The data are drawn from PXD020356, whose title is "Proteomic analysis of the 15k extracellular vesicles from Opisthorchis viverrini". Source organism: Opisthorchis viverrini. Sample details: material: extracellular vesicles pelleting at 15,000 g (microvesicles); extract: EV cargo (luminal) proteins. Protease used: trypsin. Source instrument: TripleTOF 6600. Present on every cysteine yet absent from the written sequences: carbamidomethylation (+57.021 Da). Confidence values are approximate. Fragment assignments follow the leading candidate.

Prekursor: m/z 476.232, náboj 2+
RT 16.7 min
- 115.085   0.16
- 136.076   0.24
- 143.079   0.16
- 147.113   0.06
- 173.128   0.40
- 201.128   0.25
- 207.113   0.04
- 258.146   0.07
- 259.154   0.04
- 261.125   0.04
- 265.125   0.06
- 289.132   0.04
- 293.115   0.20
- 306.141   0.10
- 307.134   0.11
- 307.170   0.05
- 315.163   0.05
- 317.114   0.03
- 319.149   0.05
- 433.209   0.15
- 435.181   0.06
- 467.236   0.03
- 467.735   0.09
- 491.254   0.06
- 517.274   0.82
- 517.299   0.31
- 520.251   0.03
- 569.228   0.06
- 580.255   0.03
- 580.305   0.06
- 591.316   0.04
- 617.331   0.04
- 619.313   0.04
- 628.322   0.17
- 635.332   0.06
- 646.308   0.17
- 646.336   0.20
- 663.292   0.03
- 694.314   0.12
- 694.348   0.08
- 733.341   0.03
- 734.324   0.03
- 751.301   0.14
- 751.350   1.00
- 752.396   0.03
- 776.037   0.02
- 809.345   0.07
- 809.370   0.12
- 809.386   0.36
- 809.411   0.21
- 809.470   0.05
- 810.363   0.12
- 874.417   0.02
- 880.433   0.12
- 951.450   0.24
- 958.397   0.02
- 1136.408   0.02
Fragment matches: y1 = 147.113; y4 = 517.274; y5 = 646.336; y6 = 809.386; y7 = 880.433; b2 = 143.079; b3 = 306.141; b4 = 435.181; y2-H2O = 289.132; y5-H2O = 628.322; a2 = 115.085; precursor-H2O++ = 467.236; precursor = 951.450; immonium Y = 136.076
Proposed peptide: AAYEPLCK
How sure: 95%
Other candidates: n/a
PTMs: only the fixed ones; Chemical formula: C42H66N10O13S; Intensity explained: 37%; Bond coverage: 5 of 7; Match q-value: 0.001; Protein: Hsp90 protein (X801_09267, A0A1S8WKG3); Protein positions: 553-560; Organism: Opisthorchis viverrini; Order not fixed by the main ion series: P5-C7